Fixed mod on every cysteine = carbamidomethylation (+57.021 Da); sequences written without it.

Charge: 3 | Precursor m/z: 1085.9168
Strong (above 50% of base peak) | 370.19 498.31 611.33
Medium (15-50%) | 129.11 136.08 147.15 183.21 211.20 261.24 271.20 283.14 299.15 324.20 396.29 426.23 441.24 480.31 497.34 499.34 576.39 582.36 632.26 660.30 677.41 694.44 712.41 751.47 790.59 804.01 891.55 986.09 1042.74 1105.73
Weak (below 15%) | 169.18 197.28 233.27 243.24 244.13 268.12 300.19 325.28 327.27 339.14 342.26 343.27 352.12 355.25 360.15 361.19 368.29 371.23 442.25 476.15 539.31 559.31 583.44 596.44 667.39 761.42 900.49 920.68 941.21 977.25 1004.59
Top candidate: [+42.0106]-LDVAGITGPVAAYSVPANIGELTLTLTSEVNK
Probability: 90%
Next best: none
Modifications: acetylation on the N-terminus; Molecular formula: C145H239N35O49; Monoisotopic mass: 3254.7286 Da; Matched intensity: 55%; Neutral mass: 3254.729 Da
What each peak is: 498.31 (b5); 611.33 (b6); 370.19 (b3); 271.20 (b2); 136.08 (immonium Y); 441.24 (b4); 891.55 (y8); 712.41 (b7); 1105.73 (y10); 576.39 (y5); 480.31 (b5-H2O); 751.47 (b8-H2O); 804.01 (b17-H2O²⁺); 147.15 (y1); 499.34 (b5+i); 677.41 (y6); 261.24 (y2); 129.11 (y1-H2O); 790.59 (y7); 694.44 (b7-H2O); 1004.59 (y9); 360.15 (y3); 343.27 (y3-NH3); 371.23 (b3+i); 243.24 (y2-H2O or a2); 559.31 (y5-NH3); 342.26 (a3 or y3-H2O); 900.49 (y17²⁺)

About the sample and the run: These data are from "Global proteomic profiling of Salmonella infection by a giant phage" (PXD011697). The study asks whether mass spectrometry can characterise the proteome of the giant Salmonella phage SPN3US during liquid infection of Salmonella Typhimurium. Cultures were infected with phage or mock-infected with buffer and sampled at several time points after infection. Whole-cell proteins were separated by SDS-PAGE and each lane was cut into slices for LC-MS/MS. The sample: organism: Salmonella enterica serovar Typhimurium; material: cells; medium: M9CA medium with glucose. Enzyme: trypsin. The mass spectrometer used for acquisition was Orbitrap Fusion Lumos. Expect fragment mass errors of up to 0.5 m/z.